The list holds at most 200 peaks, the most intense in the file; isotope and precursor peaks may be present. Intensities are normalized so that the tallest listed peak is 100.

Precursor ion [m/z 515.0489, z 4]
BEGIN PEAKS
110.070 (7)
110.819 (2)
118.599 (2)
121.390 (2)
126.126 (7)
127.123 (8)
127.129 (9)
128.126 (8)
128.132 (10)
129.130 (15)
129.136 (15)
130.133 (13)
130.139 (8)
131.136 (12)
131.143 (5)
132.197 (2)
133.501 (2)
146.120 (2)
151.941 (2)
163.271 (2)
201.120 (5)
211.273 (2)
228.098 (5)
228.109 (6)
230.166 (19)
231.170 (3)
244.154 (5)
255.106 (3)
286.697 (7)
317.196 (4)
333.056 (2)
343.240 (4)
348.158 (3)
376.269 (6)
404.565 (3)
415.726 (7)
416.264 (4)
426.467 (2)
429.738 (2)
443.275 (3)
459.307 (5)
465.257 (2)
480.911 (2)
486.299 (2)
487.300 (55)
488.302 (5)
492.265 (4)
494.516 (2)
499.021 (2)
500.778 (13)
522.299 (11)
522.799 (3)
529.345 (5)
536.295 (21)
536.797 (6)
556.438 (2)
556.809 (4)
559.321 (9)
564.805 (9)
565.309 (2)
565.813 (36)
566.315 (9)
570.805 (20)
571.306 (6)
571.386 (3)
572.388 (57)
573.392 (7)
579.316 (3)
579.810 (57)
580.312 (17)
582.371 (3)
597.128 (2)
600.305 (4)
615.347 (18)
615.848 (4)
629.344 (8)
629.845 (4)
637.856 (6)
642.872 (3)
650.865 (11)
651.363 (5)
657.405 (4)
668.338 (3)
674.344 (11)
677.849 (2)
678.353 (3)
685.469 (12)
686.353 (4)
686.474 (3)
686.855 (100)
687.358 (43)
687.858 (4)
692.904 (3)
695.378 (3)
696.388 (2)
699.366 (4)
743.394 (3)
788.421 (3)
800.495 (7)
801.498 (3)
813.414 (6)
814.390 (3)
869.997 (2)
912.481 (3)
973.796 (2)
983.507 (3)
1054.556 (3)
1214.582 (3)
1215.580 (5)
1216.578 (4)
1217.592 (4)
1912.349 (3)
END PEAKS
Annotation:
| m/z | ion |
|---|---|
| 376.269 | y1+ |
| 459.307 | y2+ |
| 572.388 | y3+ |
| 286.697 | y3++ |
| 685.469 | y4+ |
| 343.240 | y4++ |
| 800.495 | y5+ |
| 317.196 | b1+ |
| 559.321 | b3+ |
| 674.344 | b4+ |
| 415.726 | b5++ |
| 465.257 | b6++ |
| 500.778 | b7++ |
| 536.295 | b8++ |
| 579.810 | b9++ |
| 629.344 | b10++ |
| 686.855 | b11++ |
| 743.394 | b12++ |
| 813.414 | b5-NH3+ |
| 912.481 | b6-NH3+ |
| 492.265 | b7-NH3++ |
| 1054.556 | b8-NH3+ |
| 570.805 | b9-H2O++ |
| 677.849 | b11-H2O++ |
| 230.166 | intact tag |
| 126.126 | reporter ion |
| 127.123 | reporter ion |
| 127.129 | reporter ion |
| 128.126 | reporter ion |
| 128.132 | reporter ion |
| 129.130 | reporter ion |
| 129.136 | reporter ion |
| 130.133 | reporter ion |
| 130.139 | reporter ion |
| 131.136 | reporter ion |
| 131.143 | reporter ion |
| 231.170 | intact tag isotope |
| 536.797 | b8++ isotope |
| 571.306 | b9-H2O++ isotope |
| 573.392 | y3+ isotope |
| 580.312 | b9++ isotope |
| 629.845 | b10++ isotope |
| 678.353 | b11-H2O++ isotope |
| 686.474 | y4+ isotope |
| 687.358 | b11++ isotope |
| 687.858 | b11++ 2nd isotope |
| 801.498 | y5+ isotope |
Rank 1: (tmt)-SLEDRVAASVDLIT(-h2o)K(tmt) - 90%
Mass error: -13.1 ppm | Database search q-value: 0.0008 | From protein: Fatty acid synthase (Fasn, P19096) | Order not shown by the fragments: L2-E3

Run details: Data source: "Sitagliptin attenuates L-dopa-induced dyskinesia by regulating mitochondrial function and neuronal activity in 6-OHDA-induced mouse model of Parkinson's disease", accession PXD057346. The sample was sourced from Mus musculus. Sample conditions: run type: fraction series; material: striatum; mixed conditions: vehicle + L-dopa and sitagliptin + L-dopa; fraction: fraction 03. Protease used: trypsin. The peptide ions were fragmented by HCD; the mass spectrometer was Orbitrap Exploris 240.